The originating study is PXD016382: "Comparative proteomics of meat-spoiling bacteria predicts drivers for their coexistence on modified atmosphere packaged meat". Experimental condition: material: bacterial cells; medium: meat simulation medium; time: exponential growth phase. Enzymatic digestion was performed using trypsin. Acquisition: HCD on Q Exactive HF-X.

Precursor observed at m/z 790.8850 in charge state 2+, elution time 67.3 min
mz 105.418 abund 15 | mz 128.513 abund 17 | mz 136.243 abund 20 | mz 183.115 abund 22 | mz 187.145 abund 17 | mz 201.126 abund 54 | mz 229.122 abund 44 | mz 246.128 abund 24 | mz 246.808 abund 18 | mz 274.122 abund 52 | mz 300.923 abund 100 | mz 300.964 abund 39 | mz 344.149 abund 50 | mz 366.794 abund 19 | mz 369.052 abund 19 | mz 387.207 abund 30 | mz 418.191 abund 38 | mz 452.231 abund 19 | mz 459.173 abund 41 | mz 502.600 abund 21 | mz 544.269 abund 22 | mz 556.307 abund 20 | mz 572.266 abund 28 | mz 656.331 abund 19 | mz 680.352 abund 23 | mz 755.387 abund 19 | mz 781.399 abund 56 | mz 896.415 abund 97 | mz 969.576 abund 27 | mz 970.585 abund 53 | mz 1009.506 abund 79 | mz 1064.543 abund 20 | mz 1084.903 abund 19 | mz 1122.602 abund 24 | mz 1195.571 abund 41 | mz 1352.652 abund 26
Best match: N(deam)LDDLLDTIDNYR, confident, 98%
PTMs: deamidation on N1 | Molecular formula: C67H105N17O27 | Theoretical neutral mass: 1579.7366 Da | Precursor error: +11.9 ppm | Intensity explained: 46% | Cleavages seen: 8 of 12 | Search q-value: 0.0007 | Source protein: GTP-binding protein YqeH, required for biogenesis of 30S ribosome subunit (yqeH, A0A9Q3XTC7) | Residues: 165-177 | Precursor neutral mass: 1579.755 Da | Order not fixed by the main ion series: N1-L2, I9-D10, N11-R13
Peaks accounted for: a2 = 201.13 | b2 = 229.12 | b3 = 344.15 | y3 = 452.23 | b4 = 459.17 | a5 = 544.27 | b5 = 572.27 | y5 = 680.35 | y6 = 781.40 | y7 = 896.42 | y8 = 1009.51 | y9 = 1122.60 | y11 = 1352.65